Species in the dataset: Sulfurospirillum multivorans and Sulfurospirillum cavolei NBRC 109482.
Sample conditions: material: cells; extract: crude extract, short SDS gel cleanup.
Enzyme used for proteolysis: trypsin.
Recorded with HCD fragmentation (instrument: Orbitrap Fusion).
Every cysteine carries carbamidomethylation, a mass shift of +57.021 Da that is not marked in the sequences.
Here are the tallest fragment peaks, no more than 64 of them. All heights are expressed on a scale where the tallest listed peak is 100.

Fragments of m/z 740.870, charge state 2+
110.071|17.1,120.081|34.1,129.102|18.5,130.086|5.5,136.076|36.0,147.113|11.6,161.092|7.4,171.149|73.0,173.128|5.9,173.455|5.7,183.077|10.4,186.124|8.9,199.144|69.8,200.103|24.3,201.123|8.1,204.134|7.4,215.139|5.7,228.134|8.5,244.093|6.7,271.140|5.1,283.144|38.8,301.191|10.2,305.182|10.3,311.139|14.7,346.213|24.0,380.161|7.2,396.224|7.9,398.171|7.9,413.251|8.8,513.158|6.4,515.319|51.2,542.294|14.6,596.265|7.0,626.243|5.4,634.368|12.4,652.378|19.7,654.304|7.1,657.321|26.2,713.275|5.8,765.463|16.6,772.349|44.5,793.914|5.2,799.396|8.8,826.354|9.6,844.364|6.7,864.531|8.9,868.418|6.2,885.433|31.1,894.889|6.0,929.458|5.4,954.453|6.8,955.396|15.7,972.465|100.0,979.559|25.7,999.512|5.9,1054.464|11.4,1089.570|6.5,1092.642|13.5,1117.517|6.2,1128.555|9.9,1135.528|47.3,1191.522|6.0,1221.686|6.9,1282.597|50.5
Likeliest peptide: VVFYSLDDEH(+15.99)IK
Confidence: likely, 75%
Next best: something unlisted [unlikely, 25%]
Neutral mass: 1479.725 Da
Assignments: 972.465 is y8+ | 171.149 is a2+ | 199.144 is b2+ | 1282.597 is y10+ | 1135.528 is y9+ | 772.349 is y6+ | 283.144 is FY-CO internal | 136.076 is immonium Y | 120.081 is immonium F | 885.433 is y7+ | 657.321 is y5+ | 346.213 is b3+ | 129.102 is y1-H2O+ | 110.071 is immonium H | 311.139 is FY internal | 542.294 is y4+ | 147.113 is y1+ | 413.251 is y3+ | 201.123 is SL internal | 396.224 is y3-NH3+ | 398.171 is FYS internal | 380.161 is FYS-H2O internal | 954.453 is y8-H2O+ | 513.158 is DDEH(+15.99) internal | 1117.517 is y9-H2O+ | 173.128 is SL-CO internal | 130.086 is y1-NH3+